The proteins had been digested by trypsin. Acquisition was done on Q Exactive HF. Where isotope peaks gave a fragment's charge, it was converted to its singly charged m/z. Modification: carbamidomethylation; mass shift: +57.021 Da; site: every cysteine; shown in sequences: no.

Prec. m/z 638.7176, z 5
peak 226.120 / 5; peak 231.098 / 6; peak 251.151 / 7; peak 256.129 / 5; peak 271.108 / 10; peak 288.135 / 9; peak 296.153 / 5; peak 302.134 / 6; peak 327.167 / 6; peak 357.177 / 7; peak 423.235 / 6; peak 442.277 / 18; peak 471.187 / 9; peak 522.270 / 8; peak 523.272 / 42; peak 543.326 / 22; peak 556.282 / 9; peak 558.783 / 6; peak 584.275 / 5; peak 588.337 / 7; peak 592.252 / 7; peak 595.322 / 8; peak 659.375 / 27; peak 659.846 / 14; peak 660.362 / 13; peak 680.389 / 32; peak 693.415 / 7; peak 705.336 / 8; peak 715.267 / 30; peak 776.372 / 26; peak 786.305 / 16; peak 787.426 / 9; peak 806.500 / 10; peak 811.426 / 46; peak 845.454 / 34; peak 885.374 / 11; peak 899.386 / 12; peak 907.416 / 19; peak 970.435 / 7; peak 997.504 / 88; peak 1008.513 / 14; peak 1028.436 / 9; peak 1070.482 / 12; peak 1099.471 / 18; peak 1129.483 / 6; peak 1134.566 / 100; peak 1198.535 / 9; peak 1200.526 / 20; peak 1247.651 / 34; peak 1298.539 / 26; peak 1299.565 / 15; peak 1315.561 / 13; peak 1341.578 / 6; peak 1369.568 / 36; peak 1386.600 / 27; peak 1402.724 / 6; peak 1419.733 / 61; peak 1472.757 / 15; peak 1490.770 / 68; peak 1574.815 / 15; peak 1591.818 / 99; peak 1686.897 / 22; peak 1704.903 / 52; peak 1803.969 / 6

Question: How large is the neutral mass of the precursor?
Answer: Take the m/z, subtract 1.00728, multiply what remains by 5, and you get 3188.552 Da.

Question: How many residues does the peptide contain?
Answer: 28 residues in total.

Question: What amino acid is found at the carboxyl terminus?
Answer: Arginine, written R.

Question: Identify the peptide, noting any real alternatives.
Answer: WTEALPHDSYDAVLTATALHWMHTGPLR (high)

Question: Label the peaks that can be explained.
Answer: int TE = 231.098 | int LH = 251.151 | int TGP = 256.129 | b2 = 288.135 | int TEA = 302.134 | int TALH = 423.235 | y4 = 442.277 | y5 = 543.326 | y9-18^2+ = 558.783 | y11^2+ = 659.846 | y6 = 680.389 | int PHDSYD = 715.267 | y7 = 811.426 | y8 = 997.504 | y9 = 1134.566 | b10 = 1200.526 | y10 = 1247.651 | b11 = 1315.561 | b12 = 1386.600 | y12 = 1419.733 | y13-18 = 1472.757 | y13 = 1490.770 | y14 = 1591.818 | y15-18 = 1686.897 | y15 = 1704.903 | y16 = 1803.969

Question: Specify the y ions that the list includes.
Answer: y4, y5, y6, y7, y8, y9, y10, y11, y12, y13, y14, y15 and y16.

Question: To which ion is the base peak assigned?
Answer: Peak m/z 1134.566 -> y9: the last 9 residues (HWMHTGPLR), charge 1+.

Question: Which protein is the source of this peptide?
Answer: C-methyltransferase CouO (couO2, A0ABY3YZ07), residues 107 to 134.